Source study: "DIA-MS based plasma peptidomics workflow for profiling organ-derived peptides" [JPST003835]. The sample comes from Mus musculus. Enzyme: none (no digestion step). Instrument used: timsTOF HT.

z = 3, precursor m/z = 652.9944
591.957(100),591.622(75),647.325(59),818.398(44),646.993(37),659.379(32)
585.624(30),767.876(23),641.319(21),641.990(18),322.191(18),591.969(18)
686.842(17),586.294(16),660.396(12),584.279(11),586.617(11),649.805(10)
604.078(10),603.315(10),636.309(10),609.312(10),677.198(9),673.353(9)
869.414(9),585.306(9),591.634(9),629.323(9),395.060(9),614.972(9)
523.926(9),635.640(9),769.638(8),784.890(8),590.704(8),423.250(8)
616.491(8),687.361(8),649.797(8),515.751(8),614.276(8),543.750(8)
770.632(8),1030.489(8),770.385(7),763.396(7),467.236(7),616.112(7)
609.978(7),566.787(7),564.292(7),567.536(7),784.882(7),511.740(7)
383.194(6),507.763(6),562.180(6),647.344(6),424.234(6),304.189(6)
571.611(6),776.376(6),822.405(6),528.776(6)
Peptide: AIHTYTQAGSHMAAKGKAN
Probability: 0.90
Mods: none | Molecular formula: C83H133N27O26S | Bonds covered: 9 of 18 | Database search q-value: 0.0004 | From protein: Catalase (Cat, P24270) | Organism: Mus musculus | Order not shown by the fragments: A1-I2, T6-G9, A13-K15, G16-N19
Fragment ions:
b3	322.191
y10 2+	507.763
b10 2+	515.751
b11 2+	584.279
b5	586.294
y17 3+	591.622
y17 3+ isotope	591.957
parent-H2O 3+	646.993
parent-NH3 3+	647.325
b12 2+	649.805
y7	659.379
y15 2+	767.876
b15-NH3 2+	776.376
b15 2+	784.882
y16 2+	818.398
b8-NH3	869.414
b10	1030.489